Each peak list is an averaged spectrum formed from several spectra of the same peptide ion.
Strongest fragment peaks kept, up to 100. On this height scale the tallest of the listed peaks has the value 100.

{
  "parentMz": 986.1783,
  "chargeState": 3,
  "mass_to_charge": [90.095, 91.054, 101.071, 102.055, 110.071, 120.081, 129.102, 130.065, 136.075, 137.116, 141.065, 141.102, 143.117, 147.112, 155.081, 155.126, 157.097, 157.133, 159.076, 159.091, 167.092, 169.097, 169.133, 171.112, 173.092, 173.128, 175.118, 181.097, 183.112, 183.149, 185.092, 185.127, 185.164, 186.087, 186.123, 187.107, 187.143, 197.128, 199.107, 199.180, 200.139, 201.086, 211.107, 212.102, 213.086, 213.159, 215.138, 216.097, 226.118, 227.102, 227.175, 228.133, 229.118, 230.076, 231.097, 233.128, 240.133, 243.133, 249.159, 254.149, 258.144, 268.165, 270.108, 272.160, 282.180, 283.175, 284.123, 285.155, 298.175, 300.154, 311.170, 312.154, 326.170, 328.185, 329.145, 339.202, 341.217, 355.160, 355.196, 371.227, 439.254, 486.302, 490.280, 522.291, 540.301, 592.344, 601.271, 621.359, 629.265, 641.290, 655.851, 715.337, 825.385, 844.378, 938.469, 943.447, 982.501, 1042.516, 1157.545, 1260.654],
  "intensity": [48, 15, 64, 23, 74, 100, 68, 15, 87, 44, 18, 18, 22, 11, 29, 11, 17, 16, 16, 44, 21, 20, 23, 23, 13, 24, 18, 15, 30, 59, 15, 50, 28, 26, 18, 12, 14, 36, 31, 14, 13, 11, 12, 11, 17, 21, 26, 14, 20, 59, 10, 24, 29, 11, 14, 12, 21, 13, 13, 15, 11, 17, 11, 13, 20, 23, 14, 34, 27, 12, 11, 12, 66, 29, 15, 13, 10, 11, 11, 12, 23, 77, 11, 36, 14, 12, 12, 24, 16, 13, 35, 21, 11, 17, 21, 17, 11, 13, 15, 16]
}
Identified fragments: 147.112 (y1 +K) | 268.165 (y4^2 +FQL) | 592.344 (y5 +G) | 982.501 (y8 +FQD) | 201.086 (b2 +AE) | 329.145 (b3 +Q) | 629.265 (b5 +YH) | 825.385 (b7 +PV) | 938.469 (b8 +I) | 129.102 (y1-H2O) | 371.227 (y3-NH3) | 173.092 (a2) | 601.271 (a5) | 101.071 (Q immonium) | 102.055 (E immonium) | 110.071 (H immonium) | 120.081 (F immonium) | 136.075 (Y immonium)
Proposed sequence: AEQYHPVIPIGAGNEVTVVFQDGFQLK 0.90
Modified residues: none
Elemental formula: C136H206N34O40
Calculated mass: 2955.5131 Da
Intensity explained: 24%
Protein: Protein TraB (traB, P41067)
Position in protein: 384-410

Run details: Sample organism: Escherichia coli. The experiment used HCD for fragmentation.